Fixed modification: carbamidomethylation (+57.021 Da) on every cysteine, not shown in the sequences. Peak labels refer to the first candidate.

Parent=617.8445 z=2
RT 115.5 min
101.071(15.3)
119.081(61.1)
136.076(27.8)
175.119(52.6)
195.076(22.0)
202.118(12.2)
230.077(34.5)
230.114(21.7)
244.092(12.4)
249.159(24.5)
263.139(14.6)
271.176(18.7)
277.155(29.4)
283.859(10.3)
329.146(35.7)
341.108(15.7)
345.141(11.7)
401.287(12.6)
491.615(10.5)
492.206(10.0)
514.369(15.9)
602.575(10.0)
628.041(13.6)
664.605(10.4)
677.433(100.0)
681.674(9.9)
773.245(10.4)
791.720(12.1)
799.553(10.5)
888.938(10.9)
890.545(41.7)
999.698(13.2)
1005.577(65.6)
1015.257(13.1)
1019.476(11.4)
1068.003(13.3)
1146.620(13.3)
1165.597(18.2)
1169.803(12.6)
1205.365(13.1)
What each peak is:
* 101.071 = imm(Q)
* 136.076 = imm(Y)
* 175.119 = y(1)
* 202.118 = a(2)
* 230.077 = int(DN)
* 230.114 = b(2)
* 244.092 = int(QD)
* 249.159 = int(YL-28)
* 263.139 = int(VY)
* 271.176 = y(2)-17
* 277.155 = int(YL)
* 329.146 = int(DNV)
* 345.141 = b(3)
* 401.287 = y(3)
* 492.206 = int(DNVY)
* 514.369 = y(4)
* 677.433 = y(5)
* 890.545 = y(7)
* 1005.577 = y(8)
Assignment: TQDNVYLLLR, confident
PTMs: none
Calculated monoisotopic mass: 1233.6717 Da
Mass error: +2.2 ppm
Intensity explained: 64%
Bonds covered: 6 of 9
Source protein: Cystatin domain-containing protein (MGAL_10B004860, A0A8B6CU16)
Location: 72-81
Observed mass: 1233.674 Da

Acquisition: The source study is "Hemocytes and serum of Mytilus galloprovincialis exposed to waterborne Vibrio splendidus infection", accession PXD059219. Material from Mytilus galloprovincialis was analysed. Protease: trypsin. Acquisition was done on LTQ Orbitrap Elite.